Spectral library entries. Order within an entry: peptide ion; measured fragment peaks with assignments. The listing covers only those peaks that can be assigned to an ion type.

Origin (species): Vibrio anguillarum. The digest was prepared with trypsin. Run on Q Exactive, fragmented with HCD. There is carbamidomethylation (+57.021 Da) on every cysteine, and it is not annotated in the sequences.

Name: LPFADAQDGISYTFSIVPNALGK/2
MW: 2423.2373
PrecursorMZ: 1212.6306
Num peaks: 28
183.1492 11 a2
185.1288 4 int AL
187.0716 3 int AD
197.1288 4 int VP
200.1031 4 int AQ
204.1348 16 y2
211.1441 17 b2
212.1030 22 int PN
217.1338 13 int PF-CO
235.1075 3 int FS
245.1279 13 int PF
283.1401 46 int PNA
316.1656 16 int PFA
317.2181 16 y3
334.1403 7 int FAD
358.2138 3 b3
388.2558 8 y4
396.2246 15 int PNAL
429.2500 8 b4
431.1933 23 int PFAD
502.2301 6 int PFADA
502.2996 7 y5
544.2786 14 b5
582.3270 9 y6-NH3
599.3518 100 y6
630.2864 6 int PFADAQ
698.4208 15 y7
1396.7405 3 y13
Match confidence: 99%